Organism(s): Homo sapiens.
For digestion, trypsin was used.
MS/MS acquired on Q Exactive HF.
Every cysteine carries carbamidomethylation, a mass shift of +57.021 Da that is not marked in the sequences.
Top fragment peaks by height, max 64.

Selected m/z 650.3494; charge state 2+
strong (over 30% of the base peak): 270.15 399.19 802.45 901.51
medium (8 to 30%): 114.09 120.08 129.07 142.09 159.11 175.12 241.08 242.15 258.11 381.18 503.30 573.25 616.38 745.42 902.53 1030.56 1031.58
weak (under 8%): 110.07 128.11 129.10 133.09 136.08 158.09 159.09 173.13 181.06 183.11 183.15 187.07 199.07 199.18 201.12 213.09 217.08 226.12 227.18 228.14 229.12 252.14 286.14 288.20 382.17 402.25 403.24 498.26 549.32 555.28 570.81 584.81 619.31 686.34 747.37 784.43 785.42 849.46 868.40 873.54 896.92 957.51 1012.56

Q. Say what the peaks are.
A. 114.09 is a1, 142.09 is b1, 158.09 is y1-NH3, 175.12 is y1, 187.07 is internal GE, 201.12 is internal EV-CO, 228.14 is internal NL, 229.12 is internal EV, 242.15 is a2, 252.14 is b2-H2O, 258.11 is internal QE, 270.15 is b2, 286.14 is internal EVG, 288.20 is y2, 381.18 is b3-H2O, 399.19 is b3, 402.25 is y3, 498.26 is b4, 503.30 is y4, 555.28 is b5, 570.81 is y10-H2O^2, 616.38 is y5, 745.42 is y6, 784.43 is y7-H2O, 785.42 is y7-NH3, 802.45 is y7, 901.51 is y8, 1012.56 is y9-H2O, 1030.56 is y9

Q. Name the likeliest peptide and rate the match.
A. {"[+27.9949]-IQEVGEITNLR": 0.90}